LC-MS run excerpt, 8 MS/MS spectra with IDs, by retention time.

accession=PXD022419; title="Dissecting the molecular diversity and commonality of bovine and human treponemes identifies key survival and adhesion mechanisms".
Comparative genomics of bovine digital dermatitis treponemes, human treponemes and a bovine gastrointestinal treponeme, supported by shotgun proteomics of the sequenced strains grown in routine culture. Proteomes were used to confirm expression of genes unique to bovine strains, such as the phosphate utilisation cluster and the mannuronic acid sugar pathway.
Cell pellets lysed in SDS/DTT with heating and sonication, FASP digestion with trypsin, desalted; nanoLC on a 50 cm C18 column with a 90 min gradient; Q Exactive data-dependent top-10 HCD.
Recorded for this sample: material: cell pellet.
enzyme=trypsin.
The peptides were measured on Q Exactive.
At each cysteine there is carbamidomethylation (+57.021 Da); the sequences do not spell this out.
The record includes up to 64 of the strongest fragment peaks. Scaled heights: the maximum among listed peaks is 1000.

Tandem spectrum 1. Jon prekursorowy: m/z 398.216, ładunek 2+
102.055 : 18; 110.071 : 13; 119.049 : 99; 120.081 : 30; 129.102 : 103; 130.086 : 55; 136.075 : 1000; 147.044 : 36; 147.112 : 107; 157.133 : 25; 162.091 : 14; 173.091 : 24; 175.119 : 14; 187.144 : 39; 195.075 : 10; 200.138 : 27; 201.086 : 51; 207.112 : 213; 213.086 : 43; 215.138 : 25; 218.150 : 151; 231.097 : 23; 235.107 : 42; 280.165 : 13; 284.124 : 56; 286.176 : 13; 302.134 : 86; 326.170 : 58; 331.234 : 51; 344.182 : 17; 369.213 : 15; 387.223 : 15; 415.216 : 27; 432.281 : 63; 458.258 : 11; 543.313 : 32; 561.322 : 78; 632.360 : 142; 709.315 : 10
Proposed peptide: YAETLAK [0.99]
PTMs: none; Elemental formula: C36H58N8O12; Share of listed intensity explained: 89%; Bond coverage: 6 of 6; Order not shown by the fragments: none
Explained peaks: 102.055 [E immonium], 129.102 [y1-H2O], 130.086 [y1-NH3], 136.075 [Y immonium], 147.112 [y1], 173.091 [internal-AE-CO], 187.144 [internal-TL-CO], 200.138 [y2-H2O], 201.086 [internal-AE], 207.112 [a2], 213.086 [internal-ET-H2O], 215.138 [internal-TL], 218.150 [y2], 231.097 [internal-ET], 235.107 [b2], 284.124 [internal-AET-H2O], 286.176 [internal-TLA], 302.134 [internal-AET], 326.170 [internal-ETL-H2O], 331.234 [y3], 344.182 [internal-ETL], 415.216 [internal-AETL], 432.281 [y4], 543.313 [y5-H2O], 561.322 [y5], 632.360 [y6]

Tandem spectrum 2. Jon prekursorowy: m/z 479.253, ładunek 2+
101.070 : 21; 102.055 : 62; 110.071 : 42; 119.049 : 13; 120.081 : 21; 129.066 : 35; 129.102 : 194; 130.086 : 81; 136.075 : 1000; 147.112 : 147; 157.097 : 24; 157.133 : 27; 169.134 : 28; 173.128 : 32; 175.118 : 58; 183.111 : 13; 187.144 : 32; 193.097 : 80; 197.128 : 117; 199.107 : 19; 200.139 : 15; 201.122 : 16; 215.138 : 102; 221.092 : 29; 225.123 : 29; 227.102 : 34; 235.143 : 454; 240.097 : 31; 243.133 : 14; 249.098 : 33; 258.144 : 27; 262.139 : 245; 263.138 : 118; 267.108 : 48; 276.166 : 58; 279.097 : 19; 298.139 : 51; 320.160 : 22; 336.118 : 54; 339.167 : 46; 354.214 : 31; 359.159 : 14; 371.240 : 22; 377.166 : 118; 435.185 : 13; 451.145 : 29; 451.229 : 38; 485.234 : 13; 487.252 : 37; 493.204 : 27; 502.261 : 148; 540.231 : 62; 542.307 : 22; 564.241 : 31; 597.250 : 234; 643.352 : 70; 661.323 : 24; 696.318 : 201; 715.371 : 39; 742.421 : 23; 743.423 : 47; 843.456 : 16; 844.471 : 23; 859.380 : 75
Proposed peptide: EINVPETR [0.90]
PTMs: none; Elemental formula: C40H68N12O15; Share of listed intensity explained: 12%; Bond coverage: 4 of 7; Order not shown by the fragments: E1-I2, N3-V4, P5-E6
Explained peaks: 102.055 [a1], 175.118 [y1], 215.138 [a2], 225.123 [b2-H2O], 243.133 [b2], 276.166 [y2], 339.167 [b3-H2O], 485.234 [y4-NH3], 502.261 [y4], 715.371 [y6]
Further peaks fit a co-eluting peptide: VYVGYDDK, charge 2, m/z 479.73; its peaks: 147.112 [y1], 262.139 [y2], 263.138 [b2], 377.166 [y3], 540.231 [y4], 597.250 [y5], 696.318 [y6], 859.380 [y7]

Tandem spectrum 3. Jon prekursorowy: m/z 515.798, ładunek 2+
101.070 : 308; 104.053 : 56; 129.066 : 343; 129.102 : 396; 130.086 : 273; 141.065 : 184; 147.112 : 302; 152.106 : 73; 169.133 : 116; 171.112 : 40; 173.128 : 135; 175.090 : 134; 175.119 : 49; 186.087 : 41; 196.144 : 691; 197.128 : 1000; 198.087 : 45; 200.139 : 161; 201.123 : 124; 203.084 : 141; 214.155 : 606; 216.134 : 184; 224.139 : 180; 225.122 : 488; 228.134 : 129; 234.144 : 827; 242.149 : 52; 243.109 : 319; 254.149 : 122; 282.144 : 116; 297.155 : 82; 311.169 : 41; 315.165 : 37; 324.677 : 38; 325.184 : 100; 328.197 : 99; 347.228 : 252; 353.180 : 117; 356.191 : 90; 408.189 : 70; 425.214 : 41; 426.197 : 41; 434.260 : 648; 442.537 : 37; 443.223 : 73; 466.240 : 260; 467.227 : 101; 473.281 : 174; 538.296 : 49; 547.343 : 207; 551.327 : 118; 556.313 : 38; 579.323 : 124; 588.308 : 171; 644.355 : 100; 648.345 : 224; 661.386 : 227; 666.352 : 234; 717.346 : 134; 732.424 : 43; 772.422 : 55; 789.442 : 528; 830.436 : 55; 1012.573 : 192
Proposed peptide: QLGANISLSK [0.99]
PTMs: none; Elemental formula: C44H79N13O15; Share of listed intensity explained: 65%; Bond coverage: 8 of 9; Order not shown by the fragments: Q1-L2
Explained peaks: 101.070 [a1], 129.066 [internal-GA], 129.102 [y1-H2O], 130.086 [y1-NH3], 147.112 [y1], 171.112 [internal-LG], 173.128 [internal-IS-CO], 186.087 [internal-AN], 200.139 [internal-NI-CO], 201.123 [internal-IS], 214.155 [a2], 216.134 [y2-H2O], 224.139 [b2-H2O], 225.122 [b2-NH3], 228.134 [internal-NI], 234.144 [y2], 242.149 [b2], 243.109 [internal-GAN], 282.144 [b3-NH3], 297.155 [internal-NIS-H2O], 315.165 [internal-NIS], 347.228 [y3], 353.180 [b4-NH3], 356.191 [internal-LGAN], 434.260 [y4], 466.240 [b5-H2O], 467.227 [b5-NH3], 547.343 [y5], 579.323 [b6-H2O], 644.355 [y6-NH3], 661.386 [y6], 666.352 [b7-H2O], 732.424 [y7], 772.422 [y8-NH3], 789.442 [y8]

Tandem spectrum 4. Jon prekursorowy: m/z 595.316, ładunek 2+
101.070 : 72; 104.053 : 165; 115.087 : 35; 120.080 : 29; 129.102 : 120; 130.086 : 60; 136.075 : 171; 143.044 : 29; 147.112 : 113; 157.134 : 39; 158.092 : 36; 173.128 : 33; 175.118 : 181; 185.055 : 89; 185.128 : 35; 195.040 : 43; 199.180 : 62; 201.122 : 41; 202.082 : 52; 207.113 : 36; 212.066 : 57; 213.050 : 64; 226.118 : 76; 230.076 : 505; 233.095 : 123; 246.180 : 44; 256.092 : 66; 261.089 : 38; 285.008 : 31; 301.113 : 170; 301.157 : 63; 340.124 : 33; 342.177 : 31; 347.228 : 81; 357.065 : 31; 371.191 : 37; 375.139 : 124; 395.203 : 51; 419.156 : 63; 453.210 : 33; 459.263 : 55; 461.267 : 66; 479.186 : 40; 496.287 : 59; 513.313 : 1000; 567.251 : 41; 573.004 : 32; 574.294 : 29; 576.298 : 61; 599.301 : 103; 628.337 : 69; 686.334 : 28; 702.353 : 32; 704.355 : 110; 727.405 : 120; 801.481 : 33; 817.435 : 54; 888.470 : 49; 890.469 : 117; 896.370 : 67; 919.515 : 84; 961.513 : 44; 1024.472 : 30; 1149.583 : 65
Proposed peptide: MEQNNLLTVK [0.90]
PTMs: none; Elemental formula: C50H88N14O17S; Share of listed intensity explained: 15%; Bond coverage: 5 of 9; Order not shown by the fragments: M1-E2, N4-L7
Explained peaks: 101.070 [Q immonium], 104.053 [M immonium], 129.102 [y1-H2O], 130.086 [y1-NH3], 147.112 [y1], 233.095 [a2], 246.180 [y2], 261.089 [b2], 347.228 [y3], 801.481 [y7]
Further peaks fit a co-eluting peptide: LLDEAGYKDVDGDGYR, charge 3, m/z 595.95; its peaks: 175.118 [y1], 395.203 [y3], 567.251 [y5], 599.301 [b6], 896.370 [y8], 1024.472 [y9]

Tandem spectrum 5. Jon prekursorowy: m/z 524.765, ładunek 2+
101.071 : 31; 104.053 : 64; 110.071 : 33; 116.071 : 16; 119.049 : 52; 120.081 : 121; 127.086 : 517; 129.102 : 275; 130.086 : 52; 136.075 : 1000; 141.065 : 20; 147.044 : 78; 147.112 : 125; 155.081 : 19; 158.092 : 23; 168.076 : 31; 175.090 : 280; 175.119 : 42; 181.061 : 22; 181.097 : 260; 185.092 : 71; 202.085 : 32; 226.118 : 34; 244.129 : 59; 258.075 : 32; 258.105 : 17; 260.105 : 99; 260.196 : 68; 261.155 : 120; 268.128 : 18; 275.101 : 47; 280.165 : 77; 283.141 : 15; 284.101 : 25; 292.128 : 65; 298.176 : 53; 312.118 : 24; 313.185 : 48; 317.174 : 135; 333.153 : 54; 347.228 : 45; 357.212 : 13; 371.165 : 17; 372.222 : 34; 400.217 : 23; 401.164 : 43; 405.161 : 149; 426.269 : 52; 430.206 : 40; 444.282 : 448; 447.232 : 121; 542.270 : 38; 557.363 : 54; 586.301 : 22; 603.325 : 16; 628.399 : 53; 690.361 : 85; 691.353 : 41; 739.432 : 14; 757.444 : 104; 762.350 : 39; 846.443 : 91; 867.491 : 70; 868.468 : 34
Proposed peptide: AMGVSGVWNK [0.99]
PTMs: none; Elemental formula: C46H73N13O13S; Share of listed intensity explained: 25%; Bond coverage: 7 of 9; Order not shown by the fragments: A1-M2, G6-V7
Explained peaks: 104.053 [M immonium], 129.102 [y1-H2O], 130.086 [y1-NH3], 147.112 [y1], 175.090 [a2], 244.129 [y2-NH3], 260.105 [b3], 261.155 [y2], 430.206 [y3-NH3], 447.232 [y3], 586.301 [y5-NH3], 603.325 [y5], 690.361 [y6], 846.443 [y8]

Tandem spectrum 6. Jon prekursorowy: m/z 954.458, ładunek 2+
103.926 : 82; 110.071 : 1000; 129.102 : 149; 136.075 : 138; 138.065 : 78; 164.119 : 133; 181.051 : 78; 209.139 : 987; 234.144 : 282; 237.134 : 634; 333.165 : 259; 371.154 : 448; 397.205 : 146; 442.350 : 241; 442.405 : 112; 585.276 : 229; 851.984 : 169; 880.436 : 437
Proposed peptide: HVNYAADGSLPSADLYSK [0.90]
PTMs: none; Elemental formula: C84H126N22O29; Share of listed intensity explained: 84%; Bond coverage: 5 of 17; Order not shown by the fragments: H1-V2, N3-A5, A6-L10, P11-L15, S17-K18
Explained peaks: 110.071 [H immonium], 129.102 [y1-H2O], 136.075 [Y immonium], 209.139 [a2], 234.144 [y2], 237.134 [b2], 333.165 [b3-H2O], 371.154 [internal-PSAD], 397.205 [y3], 585.276 [b5], 880.436 [y8]

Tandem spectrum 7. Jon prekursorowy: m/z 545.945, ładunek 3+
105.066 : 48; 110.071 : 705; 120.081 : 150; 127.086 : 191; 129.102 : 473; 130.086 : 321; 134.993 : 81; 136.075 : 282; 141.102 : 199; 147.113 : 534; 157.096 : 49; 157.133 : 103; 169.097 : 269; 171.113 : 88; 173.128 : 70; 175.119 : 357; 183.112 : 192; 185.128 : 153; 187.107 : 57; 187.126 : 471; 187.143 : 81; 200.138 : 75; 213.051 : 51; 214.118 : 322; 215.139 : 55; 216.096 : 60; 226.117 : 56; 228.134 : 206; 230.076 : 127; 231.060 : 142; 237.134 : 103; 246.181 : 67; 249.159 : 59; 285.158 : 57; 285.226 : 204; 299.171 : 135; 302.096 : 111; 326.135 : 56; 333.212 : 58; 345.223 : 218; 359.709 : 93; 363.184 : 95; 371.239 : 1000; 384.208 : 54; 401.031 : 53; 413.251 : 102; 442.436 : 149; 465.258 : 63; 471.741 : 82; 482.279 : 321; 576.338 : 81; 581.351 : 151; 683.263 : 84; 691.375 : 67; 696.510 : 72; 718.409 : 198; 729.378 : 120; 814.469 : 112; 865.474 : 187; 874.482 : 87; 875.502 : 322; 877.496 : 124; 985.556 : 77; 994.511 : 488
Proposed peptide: LNDDAIEFHVHGLR [0.99]
PTMs: none; Elemental formula: C72H110N22O22; Share of listed intensity explained: 30%; Bond coverage: 8 of 13; Order not shown by the fragments: L1-N2, D3-I6, G12-L13
Explained peaks: 110.071 [H immonium], 120.081 [F immonium], 175.119 [y1], 200.138 [a2], 228.134 [b2], 302.096 [internal-DDA], 326.135 [b3-NH3], 345.223 [y3], 359.709 [y6++], 465.258 [y4-NH3], 482.279 [y4], 581.351 [y5], 718.409 [y6], 865.474 [y7], 994.511 [y8]

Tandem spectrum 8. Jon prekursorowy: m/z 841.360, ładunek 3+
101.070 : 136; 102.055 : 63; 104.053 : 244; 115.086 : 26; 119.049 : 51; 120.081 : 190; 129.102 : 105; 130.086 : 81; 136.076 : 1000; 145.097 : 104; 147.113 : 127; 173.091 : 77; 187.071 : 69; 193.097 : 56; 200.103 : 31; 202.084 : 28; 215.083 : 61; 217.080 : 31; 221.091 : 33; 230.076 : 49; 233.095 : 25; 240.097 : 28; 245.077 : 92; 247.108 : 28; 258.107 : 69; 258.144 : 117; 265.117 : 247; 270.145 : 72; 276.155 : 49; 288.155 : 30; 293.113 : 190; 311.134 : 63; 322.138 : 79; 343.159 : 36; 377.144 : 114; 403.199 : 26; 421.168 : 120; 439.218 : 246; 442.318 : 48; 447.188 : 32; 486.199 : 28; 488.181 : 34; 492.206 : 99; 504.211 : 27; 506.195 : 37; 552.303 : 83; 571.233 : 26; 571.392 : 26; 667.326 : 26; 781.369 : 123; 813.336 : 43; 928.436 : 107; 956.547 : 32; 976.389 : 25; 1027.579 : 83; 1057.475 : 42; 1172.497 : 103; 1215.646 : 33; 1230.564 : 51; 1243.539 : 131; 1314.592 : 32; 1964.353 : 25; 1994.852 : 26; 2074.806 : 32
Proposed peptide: YEQAYTGYMTAADEFNDIYEK [0.99]
PTMs: none; Elemental formula: C113H156N24O40S; Share of listed intensity explained: 84%; Bond coverage: 16 of 20; Order not shown by the fragments: Y1-E2, Y5-G7, M9-T10
Explained peaks: 101.070 [Q immonium], 102.055 [E immonium], 104.053 [M immonium], 120.081 [F immonium], 129.102 [y1-H2O], 130.086 [y1-NH3], 136.076 [Y immonium], 145.097 [internal-TA-CO], 147.113 [y1], 173.091 [internal-TA], 187.071 [internal-AD], 193.097 [internal-GY-CO], 200.103 [internal-QA], 215.083 [internal-MT-H2O], 217.080 [internal-DE-CO], 221.091 [internal-GY], 230.076 [internal-ND], 233.095 [internal-MT], 240.097 [internal-EQ-H2O], 245.077 [internal-DE], 258.107 [internal-EQ], 258.144 [y2-H2O], 265.117 [a2], 276.155 [y2], 293.113 [b2], 322.138 [internal-YTG], 343.159 [internal-NDI], 377.144 [internal-FND], 421.168 [b3], 439.218 [y3], 492.206 [b4], 552.303 [y4], 667.326 [y5], 781.369 [y6], 813.336 [b7], 928.436 [y7], 976.389 [b8], 1057.475 [y8], 1172.497 [y9], 1243.539 [y10], 1314.592 [y11]